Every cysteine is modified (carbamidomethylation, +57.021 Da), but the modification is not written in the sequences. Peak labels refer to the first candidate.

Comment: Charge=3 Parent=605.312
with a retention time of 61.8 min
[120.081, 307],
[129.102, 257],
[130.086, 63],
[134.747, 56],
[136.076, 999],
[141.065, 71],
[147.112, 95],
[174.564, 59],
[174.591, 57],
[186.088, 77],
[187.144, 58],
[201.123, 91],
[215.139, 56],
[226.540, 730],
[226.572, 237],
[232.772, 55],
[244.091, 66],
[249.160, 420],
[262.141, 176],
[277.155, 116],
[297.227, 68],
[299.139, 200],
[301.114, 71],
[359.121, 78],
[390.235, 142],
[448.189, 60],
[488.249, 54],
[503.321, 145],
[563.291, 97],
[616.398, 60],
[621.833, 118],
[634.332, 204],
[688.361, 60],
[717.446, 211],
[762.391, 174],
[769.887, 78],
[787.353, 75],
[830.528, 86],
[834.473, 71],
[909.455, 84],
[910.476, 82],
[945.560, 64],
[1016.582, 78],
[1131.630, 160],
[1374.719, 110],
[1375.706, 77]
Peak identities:
147.112 y1
262.141 y2
390.235 y3
503.321 y4
616.398 y5
717.446 y6
830.528 y7
945.560 y8
1016.582 y9
1131.630 y10
1374.719 y12
277.155 b2
129.102 y1-H2O
130.086 y1-NH3
621.833 y11-NH3++
249.160 a2
187.144 LT-CO internal
215.139 LT internal
244.091 DQ internal
359.121 DQD internal
136.076 imm Y
Ranked matches:
1. IYYDQDADLTLLKDK (secure, 99%)
PTMs: none
Matched intensity: 53%
Protein: Acetohydroxy-acid reductoisomerase (FOMPIDRAFT_1028183, S8G0C6)
Observed mass: 1812.914 Da
Order taken from the database: I1-Y2, D4-Q5

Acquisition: Source species: Fomitopsis pinicola. Peptides were generated by digestion with trypsin. Spectra from Orbitrap Exploris 480.